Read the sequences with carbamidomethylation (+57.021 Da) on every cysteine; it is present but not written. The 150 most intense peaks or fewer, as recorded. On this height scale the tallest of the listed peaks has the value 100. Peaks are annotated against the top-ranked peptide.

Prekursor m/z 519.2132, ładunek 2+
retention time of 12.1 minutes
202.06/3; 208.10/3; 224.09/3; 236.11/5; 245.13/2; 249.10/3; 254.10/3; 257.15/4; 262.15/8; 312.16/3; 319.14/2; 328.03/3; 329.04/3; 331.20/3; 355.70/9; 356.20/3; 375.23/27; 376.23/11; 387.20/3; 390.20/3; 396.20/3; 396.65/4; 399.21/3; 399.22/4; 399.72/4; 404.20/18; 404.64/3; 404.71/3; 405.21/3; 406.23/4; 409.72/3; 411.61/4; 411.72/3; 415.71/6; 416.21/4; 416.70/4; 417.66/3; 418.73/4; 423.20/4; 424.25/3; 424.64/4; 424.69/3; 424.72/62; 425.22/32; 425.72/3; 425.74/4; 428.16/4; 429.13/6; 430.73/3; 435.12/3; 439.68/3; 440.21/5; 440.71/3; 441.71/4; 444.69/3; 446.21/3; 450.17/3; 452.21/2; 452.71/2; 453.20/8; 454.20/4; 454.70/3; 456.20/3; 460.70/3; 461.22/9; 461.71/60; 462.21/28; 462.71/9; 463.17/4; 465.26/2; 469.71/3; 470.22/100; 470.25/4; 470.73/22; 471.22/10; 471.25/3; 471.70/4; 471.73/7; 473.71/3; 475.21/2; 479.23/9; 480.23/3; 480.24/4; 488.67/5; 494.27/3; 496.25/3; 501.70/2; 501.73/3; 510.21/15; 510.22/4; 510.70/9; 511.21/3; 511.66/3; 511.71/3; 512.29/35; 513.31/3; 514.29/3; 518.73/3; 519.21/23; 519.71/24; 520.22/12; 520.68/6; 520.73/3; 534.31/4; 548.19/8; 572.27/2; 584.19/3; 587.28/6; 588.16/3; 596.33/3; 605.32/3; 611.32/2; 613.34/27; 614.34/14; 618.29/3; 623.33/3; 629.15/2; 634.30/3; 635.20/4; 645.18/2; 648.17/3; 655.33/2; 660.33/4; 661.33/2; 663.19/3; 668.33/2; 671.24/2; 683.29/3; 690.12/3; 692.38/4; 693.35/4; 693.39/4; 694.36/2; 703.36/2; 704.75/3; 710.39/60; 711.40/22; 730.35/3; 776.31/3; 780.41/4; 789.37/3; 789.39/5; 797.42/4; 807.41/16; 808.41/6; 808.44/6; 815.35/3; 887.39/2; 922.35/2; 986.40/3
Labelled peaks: [(262.15, "y2 +SR"), (375.23, "y3 +I"), (512.29, "y4 +H"), (613.34, "y5 +T"), (710.39, "y6 +P"), (355.70, "y6++"), (328.03, "b2 +CS(ph)"), (663.19, "b5 +PTH"), (245.13, "y2-NH3"), (494.27, "y4-H2O"), (692.38, "y6-H2O"), (693.35, "y6-NH3"), (428.16, "b4-H3PO4"), (645.18, "b5-H2O"), (635.20, "a5"), (470.22, "p-H3PO4++"), (510.21, "p-H2O++"), (519.21, "p++"), (356.20, "y6++ M+1"), (376.23, "y3 M+1"), (470.73, "p-H3PO4++ M+1"), (510.70, "p-H2O++ M+1"), (511.21, "p-H2O++ M+2"), (511.71, "p-H2O++ M+3"), (519.71, "p++ M+1"), (520.22, "p++ M+2"), (614.34, "y5 M+1"), (694.36, "y6-NH3 M+1"), (711.40, "y6 M+1")]
Leading candidate: CS(ph)PTHISR (prob. 99%)
Modified residues: phosphorylation on S2 | Theoretical neutral mass: 1036.4161 Da | Precursor mass error: -4.1 ppm | Matched intensity: 42% | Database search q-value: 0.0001 | Organism: Homo sapiens

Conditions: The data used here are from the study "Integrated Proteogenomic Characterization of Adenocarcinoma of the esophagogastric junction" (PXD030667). Origin (species): Homo sapiens. Proteogenomic study of adenocarcinoma of the esophagogastric junction (AEG), profiling the proteome and phosphoproteome of tumor tissues and paired normal adjacent tissues from 103 untreated patients. Tumor versus normal differences and proteomic subtypes of tumors were examined. The peptides come from proteins digested with trypsin. Spectra were acquired on autoflex.